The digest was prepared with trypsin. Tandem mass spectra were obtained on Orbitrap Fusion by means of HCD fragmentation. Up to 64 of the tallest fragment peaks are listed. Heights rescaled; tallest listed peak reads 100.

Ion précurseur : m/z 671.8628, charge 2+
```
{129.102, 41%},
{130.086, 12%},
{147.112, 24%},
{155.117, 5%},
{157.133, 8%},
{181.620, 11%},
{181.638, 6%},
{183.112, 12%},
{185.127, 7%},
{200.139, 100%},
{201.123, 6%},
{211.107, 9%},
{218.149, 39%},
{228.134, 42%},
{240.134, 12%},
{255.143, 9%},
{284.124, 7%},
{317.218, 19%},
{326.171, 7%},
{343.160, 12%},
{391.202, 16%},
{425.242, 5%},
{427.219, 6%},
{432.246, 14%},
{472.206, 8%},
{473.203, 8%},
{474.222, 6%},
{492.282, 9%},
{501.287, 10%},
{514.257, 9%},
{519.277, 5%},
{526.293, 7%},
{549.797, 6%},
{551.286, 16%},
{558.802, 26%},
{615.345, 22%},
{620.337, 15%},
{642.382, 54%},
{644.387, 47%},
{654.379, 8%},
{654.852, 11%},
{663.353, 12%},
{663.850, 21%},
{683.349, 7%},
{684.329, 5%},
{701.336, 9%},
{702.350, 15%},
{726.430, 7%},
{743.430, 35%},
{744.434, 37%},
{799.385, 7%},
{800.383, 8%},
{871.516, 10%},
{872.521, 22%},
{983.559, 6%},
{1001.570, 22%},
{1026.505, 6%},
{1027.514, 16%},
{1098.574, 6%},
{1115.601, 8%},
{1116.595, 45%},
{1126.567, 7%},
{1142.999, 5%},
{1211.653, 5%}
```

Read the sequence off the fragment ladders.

Precursor (2+) at m/z 671.8628: neutral mass 1341.711 Da.

y series | from C-terminus | start H2O + H+ (19.018):
y1 147.112: +128.094 = K
y2 218.149: +71.037 = A
y3 317.218: +99.069 = V
y4 432.246: +115.028 = D
y6 642.382: +210.136 = a gap, perhaps L/I + P
y7 743.430: +101.048 = T
y8 871.516: +128.086 = K
y10 1115.601: +244.085 = a gap, perhaps D + E, or M(+15.99) + P
Step from the final y ion to the whole peptide (MH+): 227.12 = a gap, perhaps L/I + N, or Q + V

b ions, from the N-terminus, starting at a proton (1.007):
b2 228.134: +227.127 = a gap, perhaps A + R, or L/I + N, or Q + V
b3 343.160: +115.026 = D
b4 472.206: +129.046 = E
b6 701.336: +229.130 = a gap, perhaps K + T
b ion 1026.505: +325.169 = a gap of unknown composition
Interval from the last b ion to the full peptide (MH+ less H2O): 298.20 = a gap of unknown composition

Reading, N- to C-terminus: (227.127 Da)DEKT(210.136 Da)DVAK (unresolved stretches are given as masses).

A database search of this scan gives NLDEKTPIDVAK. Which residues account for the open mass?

The gap of 227.127 is NL, calculated 227.127.
The gap of 210.136 is PI, calculated 210.137.
The peptide's calculated mass is 1341.714 Da.

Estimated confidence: 99%
Labelled peaks:
129.102	y(1)-18
130.086	y(1)-17
147.112	y(1)
200.139	a(2)
201.123	y(2)-17
211.107	b(2)-17
218.149	y(2)
228.134	b(2)
317.218	y(3)
326.171	int. PID
343.160	b(3)
425.242	int. PIDV
427.219	int. TPID
432.246	y(4)
472.206	b(4)
474.222	int. DEKT
642.382	y(6)
663.353	prec-17(2+)
684.329	b(6)-17
701.336	b(6)
743.430	y(7)
871.516	y(8)
1026.505	b(9)
1098.574	y(10)-17
1115.601	y(10)
1211.653	y(11)-17